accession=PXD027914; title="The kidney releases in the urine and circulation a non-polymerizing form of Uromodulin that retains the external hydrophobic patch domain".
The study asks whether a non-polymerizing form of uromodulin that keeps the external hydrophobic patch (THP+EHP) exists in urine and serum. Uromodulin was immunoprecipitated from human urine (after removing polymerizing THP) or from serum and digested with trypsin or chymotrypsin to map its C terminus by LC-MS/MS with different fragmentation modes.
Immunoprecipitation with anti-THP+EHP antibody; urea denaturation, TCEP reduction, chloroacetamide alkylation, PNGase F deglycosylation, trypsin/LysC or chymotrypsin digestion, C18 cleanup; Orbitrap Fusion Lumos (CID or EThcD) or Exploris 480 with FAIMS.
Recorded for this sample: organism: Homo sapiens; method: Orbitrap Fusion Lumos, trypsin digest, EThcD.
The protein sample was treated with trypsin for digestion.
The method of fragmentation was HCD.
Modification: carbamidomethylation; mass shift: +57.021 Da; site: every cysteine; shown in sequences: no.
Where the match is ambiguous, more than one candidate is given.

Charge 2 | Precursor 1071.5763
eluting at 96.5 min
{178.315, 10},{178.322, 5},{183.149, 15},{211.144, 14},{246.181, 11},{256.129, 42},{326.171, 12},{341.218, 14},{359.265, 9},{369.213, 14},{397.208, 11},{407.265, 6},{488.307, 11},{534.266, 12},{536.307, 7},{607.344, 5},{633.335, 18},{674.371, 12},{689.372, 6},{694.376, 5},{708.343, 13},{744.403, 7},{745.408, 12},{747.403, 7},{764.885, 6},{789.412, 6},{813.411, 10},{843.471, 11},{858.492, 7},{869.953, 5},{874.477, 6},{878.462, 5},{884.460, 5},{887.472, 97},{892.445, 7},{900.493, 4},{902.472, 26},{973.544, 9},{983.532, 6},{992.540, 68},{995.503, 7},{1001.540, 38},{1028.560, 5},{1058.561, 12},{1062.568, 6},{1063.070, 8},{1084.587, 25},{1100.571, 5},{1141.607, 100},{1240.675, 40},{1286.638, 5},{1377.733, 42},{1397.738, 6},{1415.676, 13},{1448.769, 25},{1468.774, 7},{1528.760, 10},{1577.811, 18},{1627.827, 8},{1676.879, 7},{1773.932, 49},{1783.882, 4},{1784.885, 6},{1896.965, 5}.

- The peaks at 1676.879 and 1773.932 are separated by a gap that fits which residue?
  That is a gap of 97.053, so it matches proline (P) (residue mass 97.053).

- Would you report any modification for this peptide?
  None.

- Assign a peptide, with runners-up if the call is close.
  SAPLPVEAHVGPELAGEELVK (confidence 99%)

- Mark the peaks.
  183.15 -> internal PL-CO, 211.14 -> internal PL, 246.18 -> y2, 256.13 -> b3, 326.17 -> internal PVE, 341.22 -> a4, 359.27 -> y3, 369.21 -> b4, 397.21 -> internal PVEA, 407.27 -> internal PLPV, 488.31 -> y4, 534.27 -> internal PVEAH, 536.31 -> internal PLPVE, 607.34 -> internal PLPVEA, 633.34 -> internal PVEAHV, 674.37 -> y6, 689.37 -> y13++, 694.38 -> b7, 745.41 -> y7, 747.40 -> b8-H2O, 789.41 -> y15++, 858.49 -> y8, 874.48 -> a9, 878.46 -> y17-H2O++, 884.46 -> b9-H2O, 887.47 -> y17++, 892.45 -> b18++, 902.47 -> b9, 973.54 -> a10, 983.53 -> b10-H2O, 992.54 -> y19++, 1001.54 -> b10, 1058.56 -> b11, 1062.57 -> precursor-H2O++, 1063.07 -> precursor-NH3++, 1084.59 -> y10, 1141.61 -> y11, 1240.68 -> y12, 1377.73 -> y13, 1397.74 -> b14, 1448.77 -> y14, 1468.77 -> b15, 1577.81 -> y15, 1676.88 -> y16, 1773.93 -> y17, 1783.88 -> b18, 1784.89 -> b18 isotope, 1896.97 -> b19